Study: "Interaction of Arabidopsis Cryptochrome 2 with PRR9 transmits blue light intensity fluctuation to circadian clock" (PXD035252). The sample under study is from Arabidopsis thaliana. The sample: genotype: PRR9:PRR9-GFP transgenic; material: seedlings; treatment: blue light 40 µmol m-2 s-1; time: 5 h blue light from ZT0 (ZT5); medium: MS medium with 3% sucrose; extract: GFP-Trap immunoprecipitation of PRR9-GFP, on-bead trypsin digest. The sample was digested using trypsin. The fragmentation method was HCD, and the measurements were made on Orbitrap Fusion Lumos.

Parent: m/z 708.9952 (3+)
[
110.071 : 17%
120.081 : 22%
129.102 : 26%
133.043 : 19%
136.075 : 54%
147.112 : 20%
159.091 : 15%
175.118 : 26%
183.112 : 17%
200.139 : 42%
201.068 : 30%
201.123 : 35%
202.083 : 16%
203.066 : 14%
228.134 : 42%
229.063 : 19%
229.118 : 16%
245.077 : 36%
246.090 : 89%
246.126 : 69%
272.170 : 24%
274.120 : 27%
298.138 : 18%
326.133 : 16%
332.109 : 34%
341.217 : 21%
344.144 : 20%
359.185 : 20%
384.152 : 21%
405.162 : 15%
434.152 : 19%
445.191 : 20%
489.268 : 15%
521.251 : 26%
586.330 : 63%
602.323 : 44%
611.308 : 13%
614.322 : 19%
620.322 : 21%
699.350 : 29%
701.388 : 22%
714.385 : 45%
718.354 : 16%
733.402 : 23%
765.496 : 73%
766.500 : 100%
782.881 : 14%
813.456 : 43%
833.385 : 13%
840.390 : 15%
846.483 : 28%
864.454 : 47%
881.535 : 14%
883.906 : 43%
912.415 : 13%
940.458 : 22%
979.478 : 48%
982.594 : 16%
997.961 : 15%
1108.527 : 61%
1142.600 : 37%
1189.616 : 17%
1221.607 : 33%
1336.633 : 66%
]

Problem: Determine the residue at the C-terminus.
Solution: Lysine (K).

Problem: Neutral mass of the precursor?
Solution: 2123.964 Da, from (m/z − 1.00728) × 3.

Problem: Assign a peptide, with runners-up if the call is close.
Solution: MNLSDEVDLEDYVSRPDK
Assignment confidence: 99%
Not ruled out: -

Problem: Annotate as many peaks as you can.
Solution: 147.112 y1 +K; 602.323 y5; 701.388 y6 +V; 864.454 y7 +Y; 979.478 y8 +D; 1108.527 y9 +E; 1221.607 y10 +L; 611.308 y10^2; 1336.633 y11 +D; 718.354 y12^2 +V; 782.881 y13^2 +E; 840.390 y14^2 +D; 246.090 b2 +MN; 883.906 b15^2; 129.102 y1-18; 229.063 b2-17; 326.133 int(DEV-18); 332.109 int(SDE); 344.144 int(DEV); 445.191 int(LSDE); 136.075 Imm-Y

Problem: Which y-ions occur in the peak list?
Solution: y1, y5, y6, y7, y8, y9, y10, y11, y12, y13 and y14.